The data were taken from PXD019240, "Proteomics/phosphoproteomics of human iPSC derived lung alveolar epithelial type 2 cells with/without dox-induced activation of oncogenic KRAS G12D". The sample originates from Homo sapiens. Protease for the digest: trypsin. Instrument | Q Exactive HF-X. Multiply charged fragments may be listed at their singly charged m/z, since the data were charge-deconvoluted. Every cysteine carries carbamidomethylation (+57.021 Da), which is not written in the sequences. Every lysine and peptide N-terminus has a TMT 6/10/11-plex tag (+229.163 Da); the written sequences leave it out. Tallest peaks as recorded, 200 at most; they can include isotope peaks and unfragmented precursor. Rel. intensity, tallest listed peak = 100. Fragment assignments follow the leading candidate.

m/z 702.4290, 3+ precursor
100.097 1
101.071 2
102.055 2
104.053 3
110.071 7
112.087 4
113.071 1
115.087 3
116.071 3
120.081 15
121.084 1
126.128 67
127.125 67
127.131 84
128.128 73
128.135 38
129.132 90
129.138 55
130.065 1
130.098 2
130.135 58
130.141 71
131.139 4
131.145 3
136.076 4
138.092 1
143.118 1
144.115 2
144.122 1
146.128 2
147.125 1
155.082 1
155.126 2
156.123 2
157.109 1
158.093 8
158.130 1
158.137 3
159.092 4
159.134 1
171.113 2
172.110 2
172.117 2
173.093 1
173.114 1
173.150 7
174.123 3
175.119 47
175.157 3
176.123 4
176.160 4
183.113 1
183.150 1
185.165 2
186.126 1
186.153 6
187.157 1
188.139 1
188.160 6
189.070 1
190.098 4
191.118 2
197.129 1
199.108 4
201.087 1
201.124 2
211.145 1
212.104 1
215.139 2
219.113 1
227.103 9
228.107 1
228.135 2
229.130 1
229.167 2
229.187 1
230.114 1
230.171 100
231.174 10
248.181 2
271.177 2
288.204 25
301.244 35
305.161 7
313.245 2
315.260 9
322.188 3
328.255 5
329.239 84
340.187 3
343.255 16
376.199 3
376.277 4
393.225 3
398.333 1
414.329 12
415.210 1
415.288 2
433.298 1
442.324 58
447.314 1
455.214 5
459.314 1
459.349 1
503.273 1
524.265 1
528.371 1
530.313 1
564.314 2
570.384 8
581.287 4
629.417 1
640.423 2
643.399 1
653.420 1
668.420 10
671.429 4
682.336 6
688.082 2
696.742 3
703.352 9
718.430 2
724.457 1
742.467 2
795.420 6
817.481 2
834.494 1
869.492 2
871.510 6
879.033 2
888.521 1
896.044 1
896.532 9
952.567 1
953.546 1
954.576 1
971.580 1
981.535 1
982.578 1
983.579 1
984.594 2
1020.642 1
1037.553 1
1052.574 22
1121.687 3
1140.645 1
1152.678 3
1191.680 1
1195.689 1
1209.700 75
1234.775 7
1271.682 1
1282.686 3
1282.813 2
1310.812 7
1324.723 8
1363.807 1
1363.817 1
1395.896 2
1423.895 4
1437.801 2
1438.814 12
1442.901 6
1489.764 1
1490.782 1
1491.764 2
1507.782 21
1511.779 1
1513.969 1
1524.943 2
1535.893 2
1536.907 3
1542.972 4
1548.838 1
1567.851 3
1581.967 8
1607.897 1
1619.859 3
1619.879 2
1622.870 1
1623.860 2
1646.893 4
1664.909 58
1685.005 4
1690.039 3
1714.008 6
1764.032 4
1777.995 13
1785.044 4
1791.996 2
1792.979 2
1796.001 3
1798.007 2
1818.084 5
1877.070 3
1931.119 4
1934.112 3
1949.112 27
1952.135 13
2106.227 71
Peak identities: imm Q at 101.071, imm E at 102.055, imm R-NH3 at 112.087, imm F at 120.081, imm F+i at 121.084, reporter ion at 126.128, reporter ion at 127.125, reporter ion at 127.131, reporter ion at 128.128, reporter ion at 128.135, reporter ion at 129.132, reporter ion at 129.138, reporter ion at 130.135, reporter ion at 130.141, reporter ion at 131.139, reporter ion at 131.145, y1-H2O at 157.109, y1-NH3 at 158.093, y1 at 175.119, y1+i at 176.123, whole tag at 230.171, whole tag+i at 231.174, y2-NH3 at 271.177, y2 at 288.204, a1 at 315.260, b1 at 343.255, a2 at 414.329, b2 at 442.324, y4 at 564.314, b3 at 570.384, b4-H2O at 653.420, b4 at 671.429, b5-H2O at 724.457, b5 at 742.467, b6 at 871.510, b7 at 984.594, y6 at 1020.642, y7 at 1121.687, y8 at 1234.775, y9 at 1363.817, b9 at 1442.901, b10-NH3 at 1524.943, y11 at 1535.893, y11+i at 1536.907, b12 at 1818.084
Shortlist:
  LVQTAELTKVFEIR (prob. 99%)
Molecular formula: C91[13C]8H167N21[15N]2O26; Error: -0.5 ppm; Matched intensity: 55%; Bonds covered: 12 of 13; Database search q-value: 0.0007; Neutral mass: 2104.265 Da; Order not fixed by the main ion series: F11-E12